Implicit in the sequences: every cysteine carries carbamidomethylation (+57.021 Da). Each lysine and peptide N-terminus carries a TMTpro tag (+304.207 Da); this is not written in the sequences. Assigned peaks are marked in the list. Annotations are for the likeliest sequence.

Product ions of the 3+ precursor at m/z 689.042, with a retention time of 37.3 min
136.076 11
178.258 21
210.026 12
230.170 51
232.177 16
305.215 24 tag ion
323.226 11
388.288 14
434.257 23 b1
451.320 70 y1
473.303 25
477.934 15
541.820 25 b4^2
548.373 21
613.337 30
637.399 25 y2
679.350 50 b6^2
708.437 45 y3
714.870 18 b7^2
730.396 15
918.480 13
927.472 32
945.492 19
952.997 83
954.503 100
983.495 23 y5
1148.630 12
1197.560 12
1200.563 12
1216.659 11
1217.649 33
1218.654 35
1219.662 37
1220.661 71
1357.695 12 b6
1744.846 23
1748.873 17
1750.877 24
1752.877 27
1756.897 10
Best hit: ETKDCDAWK (confidence 90%)
Modified residues: only the fixed ones; Chemical formula: C72[13C]21H148N16[15N]6O27S; Monoisotopic mass: 2064.1132 Da; Bonds covered: 5 of 8; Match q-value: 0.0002; Order not shown by the fragments: T2-D4, C5-D6

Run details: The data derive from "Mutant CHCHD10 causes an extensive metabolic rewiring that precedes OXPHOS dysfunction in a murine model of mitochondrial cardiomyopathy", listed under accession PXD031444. Species of origin: Mus musculus. The sample: material: heart. Proteins were proteolysed with trypsin. Recorded with HCD fragmentation (instrument: Orbitrap Fusion Lumos).